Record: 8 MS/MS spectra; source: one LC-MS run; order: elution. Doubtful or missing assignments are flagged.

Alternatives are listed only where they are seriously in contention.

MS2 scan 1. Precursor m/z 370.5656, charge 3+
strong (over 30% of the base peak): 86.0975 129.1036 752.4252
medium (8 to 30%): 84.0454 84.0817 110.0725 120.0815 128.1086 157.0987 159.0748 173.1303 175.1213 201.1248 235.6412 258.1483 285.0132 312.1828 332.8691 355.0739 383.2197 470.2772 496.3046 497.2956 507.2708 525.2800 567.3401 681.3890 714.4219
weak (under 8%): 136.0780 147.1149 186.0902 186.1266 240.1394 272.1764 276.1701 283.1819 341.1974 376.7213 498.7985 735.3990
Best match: GKPLFVRHR
Confidence in the match: leaning
Explained peaks:
86.0975 → imm(L/I)
175.1213 → y1
714.4219 → y5
110.0725 → imm(H)
312.1828 → y2
84.0817 → imm(K-NH3)
120.0815 → imm(F)
186.1266 → b2
272.1764 → b5^2
283.1819 → b3

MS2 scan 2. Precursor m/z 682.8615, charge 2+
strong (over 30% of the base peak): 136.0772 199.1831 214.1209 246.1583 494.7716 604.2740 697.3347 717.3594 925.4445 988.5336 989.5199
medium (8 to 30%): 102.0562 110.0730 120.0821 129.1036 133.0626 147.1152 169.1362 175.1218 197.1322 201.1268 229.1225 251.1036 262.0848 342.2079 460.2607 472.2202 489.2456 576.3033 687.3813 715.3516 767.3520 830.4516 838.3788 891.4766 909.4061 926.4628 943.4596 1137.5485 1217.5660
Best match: unidentified

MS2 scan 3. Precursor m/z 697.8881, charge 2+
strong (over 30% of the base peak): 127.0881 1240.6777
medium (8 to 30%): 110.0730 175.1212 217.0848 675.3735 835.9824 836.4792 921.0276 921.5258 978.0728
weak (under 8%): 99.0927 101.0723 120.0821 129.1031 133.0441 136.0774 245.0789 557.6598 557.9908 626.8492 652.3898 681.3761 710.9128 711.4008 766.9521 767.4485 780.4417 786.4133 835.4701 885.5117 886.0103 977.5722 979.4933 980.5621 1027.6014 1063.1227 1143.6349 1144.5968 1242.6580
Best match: no peptide assigned

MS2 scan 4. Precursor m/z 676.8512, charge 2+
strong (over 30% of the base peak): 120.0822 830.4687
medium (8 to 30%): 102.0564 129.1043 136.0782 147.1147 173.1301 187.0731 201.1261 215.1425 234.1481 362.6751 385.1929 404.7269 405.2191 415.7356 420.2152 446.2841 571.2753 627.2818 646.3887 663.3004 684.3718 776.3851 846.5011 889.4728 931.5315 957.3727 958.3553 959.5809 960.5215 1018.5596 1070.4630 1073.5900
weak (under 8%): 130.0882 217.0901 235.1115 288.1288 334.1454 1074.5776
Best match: unidentified

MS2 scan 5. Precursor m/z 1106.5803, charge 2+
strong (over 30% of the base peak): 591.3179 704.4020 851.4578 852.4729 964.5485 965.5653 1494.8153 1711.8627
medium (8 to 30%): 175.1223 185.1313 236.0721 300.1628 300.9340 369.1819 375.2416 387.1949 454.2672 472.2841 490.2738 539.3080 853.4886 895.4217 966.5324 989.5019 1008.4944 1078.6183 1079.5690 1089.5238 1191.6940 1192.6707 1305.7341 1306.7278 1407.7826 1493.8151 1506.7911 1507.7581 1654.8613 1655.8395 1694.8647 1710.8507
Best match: unassigned

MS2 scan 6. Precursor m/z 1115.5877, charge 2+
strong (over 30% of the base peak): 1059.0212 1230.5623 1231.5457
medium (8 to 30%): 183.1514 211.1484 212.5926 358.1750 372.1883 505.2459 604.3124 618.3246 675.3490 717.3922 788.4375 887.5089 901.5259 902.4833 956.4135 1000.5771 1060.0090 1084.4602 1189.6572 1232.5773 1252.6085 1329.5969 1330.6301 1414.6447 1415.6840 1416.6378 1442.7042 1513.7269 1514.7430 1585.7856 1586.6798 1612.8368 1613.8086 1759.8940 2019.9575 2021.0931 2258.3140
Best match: no reliable match

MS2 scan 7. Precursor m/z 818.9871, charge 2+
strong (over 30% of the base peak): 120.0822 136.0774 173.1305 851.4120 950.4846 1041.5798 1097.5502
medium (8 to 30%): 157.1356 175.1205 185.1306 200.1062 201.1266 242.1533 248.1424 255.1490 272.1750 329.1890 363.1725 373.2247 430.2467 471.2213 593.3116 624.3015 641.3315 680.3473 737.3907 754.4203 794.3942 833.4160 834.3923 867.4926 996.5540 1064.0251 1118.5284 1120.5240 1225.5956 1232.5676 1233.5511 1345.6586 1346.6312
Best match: no peptide assigned

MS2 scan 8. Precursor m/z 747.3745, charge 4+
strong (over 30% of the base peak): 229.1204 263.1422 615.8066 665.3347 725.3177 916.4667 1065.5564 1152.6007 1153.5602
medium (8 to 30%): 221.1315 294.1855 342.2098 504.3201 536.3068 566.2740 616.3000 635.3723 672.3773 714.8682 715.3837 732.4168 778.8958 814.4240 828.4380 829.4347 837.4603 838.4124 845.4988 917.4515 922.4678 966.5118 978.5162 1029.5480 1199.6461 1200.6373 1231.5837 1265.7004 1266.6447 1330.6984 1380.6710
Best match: no confident match

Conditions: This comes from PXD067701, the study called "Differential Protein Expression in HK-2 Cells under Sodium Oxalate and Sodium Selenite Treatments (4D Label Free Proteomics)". The sample originates from Homo sapiens. Recorded for this sample: strain: HK-2; material: cells. Protease used: trypsin. The measurements used Q Exactive as the mass spectrometer and HCD for fragmentation.